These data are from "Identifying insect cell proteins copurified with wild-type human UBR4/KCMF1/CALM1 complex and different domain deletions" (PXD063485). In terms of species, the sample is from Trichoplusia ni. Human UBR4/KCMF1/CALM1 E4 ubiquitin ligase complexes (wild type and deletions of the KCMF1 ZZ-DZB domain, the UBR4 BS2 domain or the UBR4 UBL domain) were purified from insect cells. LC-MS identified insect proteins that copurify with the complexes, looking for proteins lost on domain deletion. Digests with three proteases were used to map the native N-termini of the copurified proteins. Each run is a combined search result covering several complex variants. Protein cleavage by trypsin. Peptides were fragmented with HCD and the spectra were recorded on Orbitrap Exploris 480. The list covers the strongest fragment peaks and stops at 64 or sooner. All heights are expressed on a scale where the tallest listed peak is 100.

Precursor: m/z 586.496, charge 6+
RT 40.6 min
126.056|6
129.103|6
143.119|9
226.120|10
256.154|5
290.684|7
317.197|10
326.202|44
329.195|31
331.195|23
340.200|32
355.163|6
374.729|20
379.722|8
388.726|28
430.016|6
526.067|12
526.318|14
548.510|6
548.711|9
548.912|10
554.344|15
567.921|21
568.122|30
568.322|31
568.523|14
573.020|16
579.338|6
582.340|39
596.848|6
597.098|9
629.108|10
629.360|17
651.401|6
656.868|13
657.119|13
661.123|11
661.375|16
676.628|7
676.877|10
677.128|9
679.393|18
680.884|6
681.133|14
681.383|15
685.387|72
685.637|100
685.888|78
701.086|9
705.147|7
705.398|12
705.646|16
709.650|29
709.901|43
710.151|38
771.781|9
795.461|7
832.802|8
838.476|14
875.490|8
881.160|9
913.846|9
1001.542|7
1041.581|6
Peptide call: ERKPAPPPQEAPDVVADRRPPVILLDSAARPR
Posterior probability: 0.90
Formula: C154H257N49O45 | Calculated monoisotopic mass: 3512.9328 Da | Intensity explained: 24% | Cleavages seen: 11 of 31 | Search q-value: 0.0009 | Neutral mass: 3512.932 Da | Stretches of unproven order: E1-P4, P12-D13, V14-D17, R18-D26, S27-R32
Ion assignments: 329.195 [y6(2+)] | 573.020 [y15(3+)] | 701.086 [y19(3+)] | 771.781 [y21(3+)] | 795.461 [y22(3+)] | 838.476 [y23(3+)] | 881.160 [y24(3+)] | 256.154 [b4(2+)] | 582.340 [b5] | 679.393 [b6] | 340.200 [b6(2+)] | 388.726 [b7(2+)] | 331.195 [b6-H2O(2+)] | 379.722 [b7-H2O(2+)] | 554.344 [a5] | 651.401 [a6] | 355.163 [int. PQE]